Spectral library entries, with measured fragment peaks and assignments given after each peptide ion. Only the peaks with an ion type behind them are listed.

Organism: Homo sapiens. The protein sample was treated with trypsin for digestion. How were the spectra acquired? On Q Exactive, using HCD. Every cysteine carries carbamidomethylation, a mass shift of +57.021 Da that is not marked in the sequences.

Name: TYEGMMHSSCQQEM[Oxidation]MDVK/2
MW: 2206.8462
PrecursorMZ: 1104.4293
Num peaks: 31
129.102 19 y1-18
147.112 31 y1
237.123 27 a2
246.181 66 y2
265.118 16 b2
361.207 17 y3
451.182 18 b4
492.246 7 y4
564.211 9 b5-18
575.283 8 y5-64
582.219 9 b5
639.283 8 y5
748.299 7 y12^2
822.323 16 a7
850.316 18 b7
875.853 10 y15-64^2
907.849 8 y15^2
937.352 20 b8
1072.427 100 prec-64^2
1095.419 15 prec-18^2
1207.505 17 y10-64
1271.502 16 y10
1294.540 30 y11-64
1312.474 8 b11
1358.529 28 y11
1431.594 19 y12-64
1440.532 23 b12
1495.589 26 y12
1626.632 8 y13
1898.672 16 b16-64
1962.670 8 b16
Confidence: 95%

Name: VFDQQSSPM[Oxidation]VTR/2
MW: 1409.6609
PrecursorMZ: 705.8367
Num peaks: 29
101.071 16 immonium Q
120.081 84 immonium F
175.119 33 y1
219.149 72 a2
244.092 28 internal DQ
247.144 32 b2
257.123 12 internal QQ
263.102 12 internal FD
276.166 19 y2
362.170 24 b3
372.150 12 internal DQQ
375.234 10 y3
391.160 10 internal FDQ
490.227 11 b4
516.250 16 y9-18^2
555.324 23 y5-64
619.322 63 y5
642.354 22 y6-64
729.387 58 y7-64
793.385 100 y7
857.444 41 y8-64
904.408 15 y8-17
921.442 54 y8
985.497 13 y9-64
1032.471 10 y9-17
1049.500 19 y9
1100.530 40 y10-64
1147.501 12 y10-17
1164.528 44 y10
Confidence: 99%

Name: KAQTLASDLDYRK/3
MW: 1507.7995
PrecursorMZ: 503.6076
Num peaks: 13
101.107 6 a1
129.102 100 y1-18
182.129 4 b2-18
183.113 10 b2-17
200.139 5 b2
303.213 6 y2
466.276 34 y3
497.931 45 prec-17^3
581.303 51 y4
646.333 4 y11-18^2
655.339 58 y11^2
681.852 8 b12^2
690.857 80 y12^2
Confidence: 98%

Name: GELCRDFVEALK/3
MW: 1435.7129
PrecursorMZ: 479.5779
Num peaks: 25
102.055 25 immonium E
120.081 28 immonium F
129.102 37 y1-18
130.086 32 y1-17
147.113 59 y1
159.076 77 a2
187.071 47 b2
201.087 6 internal EA
229.118 6 internal VE
242.186 5 y2-18
260.196 25 y2
300.155 9 b3
331.233 21 y3
442.265 12 y4-18
460.276 32 y4
489.273 10 y8^2
545.250 8 internal LCRD
559.343 12 y5
569.288 48 y9^2
625.830 100 y10^2
681.347 6 y11-18^2
706.411 6 y6
731.310 10 b6
850.382 7 a7
878.380 28 b7
Confidence: 99%

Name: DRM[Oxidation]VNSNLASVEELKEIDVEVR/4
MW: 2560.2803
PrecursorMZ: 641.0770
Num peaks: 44
159.113 24 internal SV-28
175.119 18 y1
187.108 17 internal SV
202.082 15 internal NS
229.118 11 internal VE
259.092 15 internal EE
274.187 43 y2
316.644 13 b5^2
360.160 11 b6^2
403.230 13 y3
408.176 10 b7-18^2
408.671 11 b7-17^2
417.180 12 b7^2
419.170 10 b3
429.208 29 internal NSNL
445.192 17 internal SVEE
473.723 33 b8^2
494.276 11 y8^2
502.297 47 y4
518.238 30 b4
550.818 10 y9^2
606.329 16 y10-18^2
615.338 10 y10^2
617.324 42 y5
632.280 39 b5
670.854 15 y11-18^2
679.860 38 y11^2
719.312 17 b6
729.393 24 y12^2
730.406 44 y6
769.355 27 b7-64
772.910 91 y13^2
799.422 13 y14-18^2
808.429 89 y14^2
816.329 12 b7-17
833.354 100 b7
859.450 82 y7
864.969 16 y15^2
865.474 20 y15^2 13C
946.435 12 b8
987.545 58 y8
1100.629 30 y9
1229.672 15 y10
1358.715 15 y11
Confidence: 99%

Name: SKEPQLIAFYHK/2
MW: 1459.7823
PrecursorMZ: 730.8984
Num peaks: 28
101.071 6 immonium Q
110.071 22 immonium H
129.102 60 y1-18
130.086 8 y1-17
136.076 7 immonium Y
147.112 16 y1
198.124 11 b2-18
216.134 42 b2
226.118 15 internal PQ
240.135 8 internal KE-18
258.145 6 internal KE
266.160 10 y2-18
284.171 19 y2
327.166 21 b3-18
339.202 13 internal PQL
345.176 60 b3
447.234 8 y3
452.287 6 internal PQLI
523.325 6 internal PQLIA
558.812 24 y9^2
594.302 14 y4
665.338 29 y5
778.422 19 y6
891.507 17 y7
1019.566 7 y8
1116.618 100 y9
1227.654 6 y10-18
1245.659 14 y10
Confidence: 99%